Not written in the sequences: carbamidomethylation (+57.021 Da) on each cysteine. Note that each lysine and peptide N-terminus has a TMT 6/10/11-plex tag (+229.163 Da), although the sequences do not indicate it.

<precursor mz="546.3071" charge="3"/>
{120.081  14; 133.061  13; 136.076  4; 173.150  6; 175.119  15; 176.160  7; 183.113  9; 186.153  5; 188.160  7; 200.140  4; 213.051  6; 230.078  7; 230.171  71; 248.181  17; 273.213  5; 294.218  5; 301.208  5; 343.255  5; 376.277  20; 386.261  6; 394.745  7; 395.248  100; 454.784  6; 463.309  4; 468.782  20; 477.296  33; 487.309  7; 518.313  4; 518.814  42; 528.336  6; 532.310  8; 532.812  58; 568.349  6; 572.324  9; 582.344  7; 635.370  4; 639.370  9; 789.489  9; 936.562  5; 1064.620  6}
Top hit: KSDFQVNLNN
Posterior probability: 0.99
Modifications: only the fixed ones
Molecular formula: C66[13C]8H119N17[15N]2O22
Calculated mass: 1635.8986 Da
Mass error: +0.5 ppm
Explained intensity: 56%
Cleavages seen: 7 of 9
Protein's organism: Mus musculus
Observed mass: 1635.899 Da
Specificity: one end was not made by the enzyme
Residues whose order the peaks leave open: S2-D3, L8-N9
Interpreted peaks: 120.081 (Imm-F), 133.061 (y1+), 230.078 (y2-NH3+), 230.171 (whole tag), 294.218 (b1++), 395.248 (b3++), 468.782 (b4++), 532.812 (b5++), 582.344 (b6++), 639.370 (b7++), 789.489 (b3+), 936.562 (b4+), 1064.620 (b5+)

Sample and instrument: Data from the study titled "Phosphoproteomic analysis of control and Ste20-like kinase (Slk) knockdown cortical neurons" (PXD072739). The sample was sourced from Mus musculus. Conditions of this sample: material: cultured cortical neurons; time: 14-15 days in vitro; medium: Basal Medium Eagle with B-27, FBS, glucose, L-glutamine; extract: phosphopeptide enrichment; mixed conditions: control vector (channels 126-128C) and Slk knockdown shRNA (channels 129N-131). The proteins were cleaved with trypsin. Instrument: Q Exactive (fragmentation by HCD).